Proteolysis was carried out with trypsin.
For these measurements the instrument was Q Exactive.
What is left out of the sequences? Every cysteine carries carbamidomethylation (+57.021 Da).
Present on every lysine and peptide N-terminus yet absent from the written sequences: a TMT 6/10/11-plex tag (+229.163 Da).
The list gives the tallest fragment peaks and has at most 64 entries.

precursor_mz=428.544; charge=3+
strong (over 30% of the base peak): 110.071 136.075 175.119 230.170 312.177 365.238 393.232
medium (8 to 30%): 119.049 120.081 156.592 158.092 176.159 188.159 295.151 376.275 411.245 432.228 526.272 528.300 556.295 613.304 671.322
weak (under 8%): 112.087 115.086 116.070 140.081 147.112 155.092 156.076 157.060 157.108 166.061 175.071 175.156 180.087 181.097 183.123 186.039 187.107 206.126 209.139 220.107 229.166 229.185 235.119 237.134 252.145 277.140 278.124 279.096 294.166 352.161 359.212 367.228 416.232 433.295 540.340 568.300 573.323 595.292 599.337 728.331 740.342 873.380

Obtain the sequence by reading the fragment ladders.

The precursor has m/z 428.544 and charge 3+, which gives a neutral mass of 1282.610 Da.

y series from the C-terminal end, starting value H2O + H+ (19.018):
y1 175.119: +156.101 = R
y2 312.177: +137.058 = H
y3 411.245: +99.068 = V
y4 526.272: +115.027 = D
y5 613.304: +87.032 = S
y6 728.331: +115.027 = perhaps D
Last y -> MH+ (whole peptide): 555.29 = perhaps Y + Y, after taking off the terminal +229.16

b series, N-terminal residue first, counted from a proton (1.007):
b1 393.232: +392.225 = Y with the terminal +229.16
b2 556.295: +163.063 = Y
b3 671.322: +115.027 = perhaps D
b5 873.380: +202.058 = a gap consistent with A + M, or D + S
Mass difference, last b ion to MH+ minus H2O: 392.23 = an unread stretch

Reading, N- to C-terminus: YY[115.027]SDVHR (unresolved stretches are given as masses).

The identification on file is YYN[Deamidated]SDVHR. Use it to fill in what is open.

N[Deamidated] accounts for the 115.027 gap (calc. 115.027).
Peptide mass: 1282.615 Da (calculated).

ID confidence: 0.99
Peaks accounted for: 230.170 = whole tag, 136.075 = immonium Y, 393.232 = b1, 110.071 = immonium H, 175.119 = y1, 365.238 = a1, 312.177 = y2, 411.245 = y3, 671.322 = b3, 556.295 = b2, 526.272 = y4, 613.304 = y5, 295.151 = y2-NH3, 158.092 = y1-NH3, 156.592 = y2^2+, 528.300 = a2, 237.134 = VH internal, 873.380 = b5, 294.166 = y2-H2O, 112.087 = immonium R-NH3, 595.292 = y5-H2O, 157.108 = y1-H2O, 206.126 = y3^2+, 728.331 = y6, 740.342 = b4-H2O, 352.161 = DVH internal, 279.096 = YN[Deamidated] internal, 209.139 = VH-CO internal